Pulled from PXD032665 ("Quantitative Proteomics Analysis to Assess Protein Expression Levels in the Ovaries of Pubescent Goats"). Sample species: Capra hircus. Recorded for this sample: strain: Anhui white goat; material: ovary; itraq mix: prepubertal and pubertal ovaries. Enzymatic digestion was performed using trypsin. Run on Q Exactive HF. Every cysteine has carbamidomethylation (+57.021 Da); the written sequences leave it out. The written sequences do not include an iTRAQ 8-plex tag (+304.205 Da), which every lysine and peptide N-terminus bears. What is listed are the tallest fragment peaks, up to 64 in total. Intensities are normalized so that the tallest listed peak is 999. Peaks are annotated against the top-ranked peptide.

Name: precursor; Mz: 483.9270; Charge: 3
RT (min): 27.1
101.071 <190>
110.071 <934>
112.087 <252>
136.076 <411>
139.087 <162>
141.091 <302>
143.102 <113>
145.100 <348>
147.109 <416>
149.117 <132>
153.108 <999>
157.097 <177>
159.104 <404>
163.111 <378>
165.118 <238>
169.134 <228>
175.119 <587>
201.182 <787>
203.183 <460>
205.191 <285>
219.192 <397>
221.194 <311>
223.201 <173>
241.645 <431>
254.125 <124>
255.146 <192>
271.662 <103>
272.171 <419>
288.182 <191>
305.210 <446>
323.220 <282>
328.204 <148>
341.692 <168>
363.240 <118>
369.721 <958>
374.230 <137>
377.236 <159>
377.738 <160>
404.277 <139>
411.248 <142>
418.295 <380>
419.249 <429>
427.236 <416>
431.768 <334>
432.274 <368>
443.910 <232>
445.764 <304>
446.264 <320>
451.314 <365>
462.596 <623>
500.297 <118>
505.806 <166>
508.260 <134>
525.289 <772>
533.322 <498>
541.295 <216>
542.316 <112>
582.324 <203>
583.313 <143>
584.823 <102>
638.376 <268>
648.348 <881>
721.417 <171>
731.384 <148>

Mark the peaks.
immonium R-NH3	112.087
y1	175.119
y2-NH3	255.146
y4++	271.662
y2	272.171
intact tag	305.210
y5++	328.204
y3-NH3	411.248
b1	418.295
prec-CH4SO+++	462.596
y4-NH3	525.289
b2	533.322
y4	542.316
y5-NH3	638.376
b3	648.348
b4-CH4SO	731.384

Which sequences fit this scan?
LDDM[+15.9949]INRPR
Reliability: near certain
Lower-ranked matches: none

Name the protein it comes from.
ubiquitinyl hydrolase 1 (USP9Y, A0A452EIX4), residues 74 to 82 (not unique: other genes encoding it, 1).